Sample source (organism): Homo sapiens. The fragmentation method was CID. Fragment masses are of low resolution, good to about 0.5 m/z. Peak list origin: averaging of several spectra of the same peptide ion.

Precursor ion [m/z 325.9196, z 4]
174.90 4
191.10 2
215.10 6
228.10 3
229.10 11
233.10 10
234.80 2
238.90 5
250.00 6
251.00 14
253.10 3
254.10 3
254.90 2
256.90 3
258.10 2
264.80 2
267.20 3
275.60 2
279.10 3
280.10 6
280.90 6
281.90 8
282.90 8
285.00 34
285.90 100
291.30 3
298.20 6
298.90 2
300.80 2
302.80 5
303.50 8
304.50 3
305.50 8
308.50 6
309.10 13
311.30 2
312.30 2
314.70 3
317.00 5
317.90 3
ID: ATVTLEDHLACK (0.70)
Marked peaks:
233.10 y2-NH3